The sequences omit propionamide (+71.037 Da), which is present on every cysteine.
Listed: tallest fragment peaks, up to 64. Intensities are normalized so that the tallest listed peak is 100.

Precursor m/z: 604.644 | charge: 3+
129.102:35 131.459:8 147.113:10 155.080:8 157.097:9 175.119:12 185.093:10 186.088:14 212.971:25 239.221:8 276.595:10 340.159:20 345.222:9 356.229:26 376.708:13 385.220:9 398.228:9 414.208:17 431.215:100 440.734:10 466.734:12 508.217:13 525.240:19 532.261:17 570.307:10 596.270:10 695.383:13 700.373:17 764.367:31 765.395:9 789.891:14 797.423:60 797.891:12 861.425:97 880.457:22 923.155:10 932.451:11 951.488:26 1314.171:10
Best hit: KVGAPGGQGQAPSGM(ox)GALGR (prob. 90%)
Modified residues: oxidation on M15
Theoretical neutral mass: 1810.9108 Da
Share of listed intensity explained: 74%
Cleavages seen: 8 of 19
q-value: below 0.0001
Protein: Solute carrier family 22 member 18 (SLC22A18, F1MWZ2)
Protein positions: 3-22
Taxon: Bos taurus
Observed mass: 1810.910 Da
Residues the ladder does not order: K1-A4, P5-Q8, S13-A17, L18-G19
Matched peaks: y1 175.119; y3 345.222; y8 764.367; y9 861.425; y9(2+) 431.215; y10 932.451; y10(2+) 466.734; b4 356.229; b8 695.383; b9(2+) 376.708; b10 880.457; b10(2+) 440.734; b11 951.488; y8-CH4SO 700.373; y9-CH4SO 797.423; internal VG-CO 129.102; internal PG 155.080; internal VG 157.097; internal PS 185.093; internal GQ 186.088; internal PGGQ 340.159; internal PGGQGQ 525.240

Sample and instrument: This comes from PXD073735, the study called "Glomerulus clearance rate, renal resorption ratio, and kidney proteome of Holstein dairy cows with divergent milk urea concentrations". Sample species: Bos taurus. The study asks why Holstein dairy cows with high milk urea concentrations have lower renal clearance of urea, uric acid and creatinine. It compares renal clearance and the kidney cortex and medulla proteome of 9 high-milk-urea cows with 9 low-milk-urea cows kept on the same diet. Experimental condition: strain: German Holstein; material: kidney cortex and medulla; medium: total mixed ration, 15% crude protein. Cleaved with trypsin. Spectrometer: Q Exactive HF.